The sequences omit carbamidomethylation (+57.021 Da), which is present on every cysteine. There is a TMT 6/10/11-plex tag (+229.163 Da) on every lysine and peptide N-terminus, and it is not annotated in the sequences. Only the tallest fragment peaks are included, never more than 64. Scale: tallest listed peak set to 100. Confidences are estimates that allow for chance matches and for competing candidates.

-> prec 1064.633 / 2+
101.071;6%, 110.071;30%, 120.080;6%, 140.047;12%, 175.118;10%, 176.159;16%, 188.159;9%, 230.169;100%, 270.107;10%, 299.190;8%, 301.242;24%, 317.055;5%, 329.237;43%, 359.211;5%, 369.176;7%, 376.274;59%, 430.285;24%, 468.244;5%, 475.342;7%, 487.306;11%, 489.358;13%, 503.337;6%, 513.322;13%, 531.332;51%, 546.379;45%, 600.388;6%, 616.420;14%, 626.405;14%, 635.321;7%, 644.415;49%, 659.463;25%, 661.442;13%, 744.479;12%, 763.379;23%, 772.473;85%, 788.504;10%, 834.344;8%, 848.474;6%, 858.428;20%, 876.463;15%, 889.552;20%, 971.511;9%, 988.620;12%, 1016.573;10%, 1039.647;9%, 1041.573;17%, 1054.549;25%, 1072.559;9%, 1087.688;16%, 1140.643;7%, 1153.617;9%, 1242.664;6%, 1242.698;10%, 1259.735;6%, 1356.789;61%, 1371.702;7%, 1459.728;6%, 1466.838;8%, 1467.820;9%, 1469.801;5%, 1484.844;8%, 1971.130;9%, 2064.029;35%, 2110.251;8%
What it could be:
- VTTIQPGDVVTEIGLK (99%)
Theoretical neutral mass: 2127.2557 Da; Matched intensity: 69%; Bonds covered: 14 of 15; Source protein: NADP-dependent 3-hydroxy acid dehydrogenase YdfG (NEMVEDRAFT_v1g53219, A7SXC4); Residues whose order the peaks leave open: G7-D8
Labelled peaks:
101.071;6% "imm. Q", 110.071;30% "none", 120.080;6% "none", 140.047;12% "none", 175.118;10% "none", 176.159;16% "none", 188.159;9% "none", 230.169;100% "cleaved tag", 270.107;10% "int(PGD)", 299.190;8% "none", 301.242;24% "a1", 317.055;5% "none", 329.237;43% "b1", 359.211;5% "none", 369.176;7% "int(PGDV)", 376.274;59% "y1", 430.285;24% "b2", 468.244;5% "int(PGDVV)", 475.342;7% "none", 487.306;11% "none", 489.358;13% "y2", 503.337;6% "a3", 513.322;13% "b3-H2O", 531.332;51% "b3", 546.379;45% "y3", 600.388;6% "none", 616.420;14% "a4", 626.405;14% "b4-H2O", 635.321;7% "none", 644.415;49% "b4", 659.463;25% "y4", 661.442;13% "none", 744.479;12% "a5", 763.379;23% "none", 772.473;85% "b5", 788.504;10% "y5", 834.344;8% "none", 848.474;6% "none", 858.428;20% "none", 876.463;15% "none", 889.552;20% "y6", 971.511;9% "none", 988.620;12% "y7", 1016.573;10% "none", 1039.647;9% "none", 1041.573;17% "b8", 1054.549;25% "none", 1072.559;9% "none", 1087.688;16% "y8", 1140.643;7% "b9", 1153.617;9% "none", 1242.664;6% "none", 1242.698;10% "y10-NH3", 1259.735;6% "y10", 1356.789;61% "y11", 1371.702;7% "none", 1459.728;6% "none", 1466.838;8% "y12-H2O", 1467.820;9% "y12-NH3", 1469.801;5% "b12", 1484.844;8% "y12", 1971.130;9% "none", 2064.029;35% "none", 2110.251;8% "none"

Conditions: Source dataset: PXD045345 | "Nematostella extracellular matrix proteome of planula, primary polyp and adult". Sample: Nematostella vectensis. Sample conditions: material: decellularized mesoglea (extracellular matrix). enzyme=trypsin. Mass spectrometer used: Q Exactive.